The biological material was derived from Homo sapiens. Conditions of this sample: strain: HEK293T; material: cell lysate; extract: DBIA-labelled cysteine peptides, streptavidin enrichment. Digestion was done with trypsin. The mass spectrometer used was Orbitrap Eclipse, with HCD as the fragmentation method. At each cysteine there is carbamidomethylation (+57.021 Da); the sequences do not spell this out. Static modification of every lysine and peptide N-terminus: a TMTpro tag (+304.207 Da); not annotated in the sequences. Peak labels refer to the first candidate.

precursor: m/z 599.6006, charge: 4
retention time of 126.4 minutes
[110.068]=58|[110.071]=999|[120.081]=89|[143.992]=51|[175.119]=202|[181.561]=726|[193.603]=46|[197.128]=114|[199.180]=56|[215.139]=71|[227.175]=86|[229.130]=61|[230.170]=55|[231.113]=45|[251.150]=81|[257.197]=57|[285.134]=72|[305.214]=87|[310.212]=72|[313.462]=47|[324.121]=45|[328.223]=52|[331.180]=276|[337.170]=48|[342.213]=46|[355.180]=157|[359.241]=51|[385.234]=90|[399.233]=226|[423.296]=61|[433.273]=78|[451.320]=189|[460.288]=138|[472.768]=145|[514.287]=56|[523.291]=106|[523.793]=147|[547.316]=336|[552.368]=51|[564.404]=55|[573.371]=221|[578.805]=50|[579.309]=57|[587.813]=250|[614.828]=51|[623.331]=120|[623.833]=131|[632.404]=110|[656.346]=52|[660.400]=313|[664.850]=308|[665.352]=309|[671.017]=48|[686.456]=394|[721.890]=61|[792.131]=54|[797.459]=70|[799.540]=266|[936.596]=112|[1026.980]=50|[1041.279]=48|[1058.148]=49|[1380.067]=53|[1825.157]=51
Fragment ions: y(1) +R at 175.119; y(3) +LA at 359.241; y(4) +T at 460.288; y(5) +L at 573.371; y(6) +L at 686.456; y(7) +L at 799.540; y(8) +H at 936.596; b(1) +Q at 433.273; b(2) +N at 547.316; b(3) +L at 660.400; b(4) +H at 797.459; b(4)^2+ at 399.233; b(5)^2+ +F at 472.768; b(6)^2+ +T at 523.291; b(7)^2+ +E at 587.813; b(8)^2+ +A at 623.331; y(2)-NH3 at 229.130; y(3)-NH3 at 342.213; b(6)-H2O^2+ at 514.287; b(7)-H2O^2+ at 578.805; b(9)-H2O^2+ at 664.850; b(10)-NH3^2+ at 721.890; a(3) at 632.404; internal TL-H2O at 197.128; internal LL-CO at 199.180; internal TL at 215.139; internal LL at 227.175; internal LH at 251.150; internal HF at 285.134; internal LLT-H2O at 310.212; internal LLT at 328.223; immonium H at 110.071; immonium F at 120.081; tag ion at 305.214; b(7)-H2O^2+ isotope at 579.309; b(8)^2+ isotope at 623.833; b(9)-H2O^2+ isotope at 665.352
Hits:
1. QNLHFTEATLHLLLTLAR - 0.99
Mods: only the fixed ones; Molecular formula: C103[13C]7H180N28[15N]2O29; Monoisotopic mass: 2394.3708 Da; Error: +1.0 ppm; Matched intensity: 69%; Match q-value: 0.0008; Organism: Homo sapiens; Neutral mass: 2394.373 Da